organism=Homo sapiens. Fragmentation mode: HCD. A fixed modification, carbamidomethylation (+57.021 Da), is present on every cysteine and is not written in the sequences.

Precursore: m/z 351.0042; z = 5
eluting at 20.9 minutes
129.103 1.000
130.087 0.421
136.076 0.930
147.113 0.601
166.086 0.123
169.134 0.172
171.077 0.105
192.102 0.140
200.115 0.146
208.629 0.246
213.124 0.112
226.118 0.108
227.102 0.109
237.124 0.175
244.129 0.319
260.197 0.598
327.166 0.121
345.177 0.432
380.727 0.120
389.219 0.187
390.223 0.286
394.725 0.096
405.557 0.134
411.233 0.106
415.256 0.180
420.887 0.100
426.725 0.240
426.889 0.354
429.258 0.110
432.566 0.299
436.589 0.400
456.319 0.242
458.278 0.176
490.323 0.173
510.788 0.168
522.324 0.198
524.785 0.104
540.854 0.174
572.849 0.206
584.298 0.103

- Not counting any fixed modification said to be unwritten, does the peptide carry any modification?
  Affirmative: oxidation on M11.

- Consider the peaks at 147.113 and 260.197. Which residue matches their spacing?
  Peak-to-peak difference 113.084; matches leucine or isoleucine (L/I), residue mass 113.084.

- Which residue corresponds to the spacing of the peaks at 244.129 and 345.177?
  The gap is 101.048, which matches threonine (T), residue mass 101.048.

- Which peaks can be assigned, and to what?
  129.10  y1-H2O
136.08  Imm-Y
147.11  y1
260.20  y2
345.18  b3
130.09  y1-NH3
436.59  y11(3+)
244.13  b2
432.57  b11(3+)
456.32  y4
572.85  y10(2+)
522.32  y9(2+)
458.28  y8(2+)
490.32  y9-CH4SO(2+)
327.17  b3-H2O
227.10  b2-NH3
226.12  b2-H2O

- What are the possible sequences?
  1) KDTVYTKGRVM[Oxidation]PVLK (0.99)

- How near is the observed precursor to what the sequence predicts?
  The theoretical m/z is 351.0035, which gives an error of +2.0 ppm.

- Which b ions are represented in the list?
  b2, b3 and b11.

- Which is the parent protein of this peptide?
  Beta-casein (CSN2, P05814), residues 105 to 119.

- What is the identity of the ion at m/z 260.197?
  m/z 260.197: y2, the last 2 residues (LK), charge 1+.